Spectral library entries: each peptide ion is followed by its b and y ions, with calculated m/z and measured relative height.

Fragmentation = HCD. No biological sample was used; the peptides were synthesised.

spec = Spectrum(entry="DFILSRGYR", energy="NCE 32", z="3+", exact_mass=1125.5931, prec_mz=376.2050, msms=[(175.119,120,"y1"),(263.103,70,"b2"),(276.156,20,"y4^2"),(319.672,180,"y5^2"),(338.182,10,"y2"),(376.214,999,"y6^2"),(395.204,110,"y3"),(432.756,999,"y7^2"),(506.290,70,"y8^2"),(638.337,20,"y5")])

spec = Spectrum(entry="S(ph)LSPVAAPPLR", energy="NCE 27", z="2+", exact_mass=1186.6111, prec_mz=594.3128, msms=[(175.119,120,"y1"),(281.090,240,"b2"),(368.122,270,"b3"),(410.756,999,"y8^2"),(454.272,90,"y9^2"),(482.309,729,"y4"),(553.346,280,"y5"),(624.383,719,"y6"),(706.317,100,"b7"),(723.451,130,"y7"),(820.504,909,"y8"),(907.536,80,"y9")])

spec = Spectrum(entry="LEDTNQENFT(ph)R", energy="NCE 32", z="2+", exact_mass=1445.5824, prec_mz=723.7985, msms=[(175.119,400,"y1"),(243.134,999,"b2"),(356.133,80,"y2"),(358.161,500,"b3"),(459.209,170,"b4"),(494.698,50,"y7^2"),(503.201,60,"y3"),(573.251,100,"b5"),(617.244,260,"y4"),(701.310,90,"b6"),(746.287,280,"y5"),(874.345,100,"y6"),(988.388,340,"y7"),(1089.436,579,"y8"),(1204.463,569,"y9"),(1333.506,50,"y10")])

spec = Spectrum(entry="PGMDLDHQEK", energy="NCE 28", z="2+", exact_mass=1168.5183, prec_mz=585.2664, msms=[(147.113,428,"y1"),(155.081,856,"b2"),(276.155,143,"y2"),(286.122,285,"b3"),(401.149,571,"b4"),(404.214,143,"y3"),(508.229,285,"y8^2"),(512.214,428,"b9^2"),(514.233,143,"b5"),(536.740,856,"y9^2"),(541.273,856,"y4"),(629.260,428,"b6"),(656.300,428,"y5"),(766.319,285,"b7"),(769.384,571,"y6"),(884.411,856,"y7"),(894.377,285,"b8"),(1015.451,428,"y8"),(1023.420,428,"b9"),(1072.473,999,"y9")])

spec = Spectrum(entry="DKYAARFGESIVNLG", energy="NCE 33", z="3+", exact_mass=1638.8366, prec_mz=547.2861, msms=[(189.123,549,"y2"),(244.129,230,"b2"),(303.166,70,"y3"),(407.193,110,"b3"),(478.230,50,"b4"),(519.754,140,"b9^2"),(549.267,110,"b5"),(563.270,909,"b10^2"),(619.812,999,"b11^2"),(669.346,460,"b12^2"),(705.368,60,"b6"),(726.367,480,"b13^2"),(852.436,20,"b7"),(909.458,10,"b8"),(1038.500,50,"b9"),(1125.532,100,"b10"),(1238.616,110,"b11"),(1337.685,20,"b12")])